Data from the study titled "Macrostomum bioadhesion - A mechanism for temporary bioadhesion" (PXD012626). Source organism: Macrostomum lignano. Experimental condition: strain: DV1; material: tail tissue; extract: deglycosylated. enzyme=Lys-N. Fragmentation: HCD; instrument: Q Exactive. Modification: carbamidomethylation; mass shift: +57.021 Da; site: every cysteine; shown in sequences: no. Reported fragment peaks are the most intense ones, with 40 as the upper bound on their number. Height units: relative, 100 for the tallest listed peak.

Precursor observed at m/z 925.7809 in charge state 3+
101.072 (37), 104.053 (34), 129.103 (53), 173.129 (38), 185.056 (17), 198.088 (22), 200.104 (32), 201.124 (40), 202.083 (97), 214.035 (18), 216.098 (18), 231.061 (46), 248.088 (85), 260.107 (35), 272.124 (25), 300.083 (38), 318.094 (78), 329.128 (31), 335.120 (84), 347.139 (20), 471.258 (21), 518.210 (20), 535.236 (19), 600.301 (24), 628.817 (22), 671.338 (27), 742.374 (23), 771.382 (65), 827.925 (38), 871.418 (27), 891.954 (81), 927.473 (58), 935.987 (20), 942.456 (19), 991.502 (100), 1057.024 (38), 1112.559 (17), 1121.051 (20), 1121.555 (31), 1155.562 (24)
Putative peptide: KAAEAEAAEATGRLGDLQAQMQSLSND
Assignment confidence: very high
Alternative assignments: none in contention
Modified residues: none | Chemical formula: C112H187N35O45S | Monoisotopic mass: 2774.3141 Da | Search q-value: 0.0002
Fragment annotation:
* 101.072 = Q immonium
* 104.053 = M immonium
* 173.129 = int SL-CO
* 198.088 = int QS-H2O
* 200.104 = int QA
* 201.124 = int SL
* 202.083 = int SN
* 216.098 = int QS
* 231.061 = y2-NH3
* 248.088 = y2
* 260.107 = int QM
* 272.124 = int AAE
* 318.094 = y3-NH3
* 329.128 = int MQS-H2O
* 335.120 = y3
* 347.139 = int MQS
* 471.258 = b5
* 518.210 = y5-NH3
* 535.236 = y5
* 600.301 = b6
* 628.817 = b13^2
* 671.338 = b7
* 742.374 = b8
* 771.382 = b16^2
* 827.925 = b17^2
* 871.418 = b9
* 891.954 = b18^2
* 927.473 = b19^2
* 942.456 = b10
* 991.502 = b20^2
* 1057.024 = b21^2
* 1121.051 = b22^2
* 1121.555 = b22^2 iso1
* 1155.562 = b23-H2O^2